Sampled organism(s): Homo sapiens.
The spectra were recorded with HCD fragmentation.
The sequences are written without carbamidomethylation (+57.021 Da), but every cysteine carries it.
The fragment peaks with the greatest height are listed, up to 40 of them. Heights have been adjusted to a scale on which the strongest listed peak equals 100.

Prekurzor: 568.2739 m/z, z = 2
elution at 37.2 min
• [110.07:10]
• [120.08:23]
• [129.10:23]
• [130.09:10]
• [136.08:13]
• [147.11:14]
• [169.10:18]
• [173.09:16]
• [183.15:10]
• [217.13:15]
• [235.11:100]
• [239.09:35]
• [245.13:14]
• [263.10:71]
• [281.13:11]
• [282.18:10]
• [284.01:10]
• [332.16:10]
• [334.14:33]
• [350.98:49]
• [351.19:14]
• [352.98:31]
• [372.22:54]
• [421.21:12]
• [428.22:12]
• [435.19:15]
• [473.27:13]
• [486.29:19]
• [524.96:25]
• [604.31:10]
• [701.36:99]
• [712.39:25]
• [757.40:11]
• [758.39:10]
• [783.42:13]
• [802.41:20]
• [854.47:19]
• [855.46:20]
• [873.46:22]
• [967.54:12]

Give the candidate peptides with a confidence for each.
N[+0.9840]FATPMTPGAK (prob. 99%)

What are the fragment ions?
m/z 120.08: imm(F)
m/z 129.10: y1-H2O
m/z 130.09: y1-NH3
m/z 147.11: y1
m/z 173.09: int(AT)
m/z 235.11: a2
m/z 263.10: b2
m/z 334.14: b3
m/z 351.19: y7^2
m/z 372.22: y4
m/z 428.22: y9-H2O^2
m/z 435.19: b4
m/z 473.27: y5
m/z 604.31: y6
m/z 701.36: y7
m/z 802.41: y8
m/z 873.46: y9

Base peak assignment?
mz=235.11; ion=a2; description=the first 2 residues (NF), charge 1+, minus CO

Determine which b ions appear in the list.
b2, b3 and b4.

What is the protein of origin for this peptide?
Protein transport protein Sec31A (SEC31A, O94979), residues 154 to 164.

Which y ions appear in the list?
y1, y4, y5, y6, y7, y8 and y9.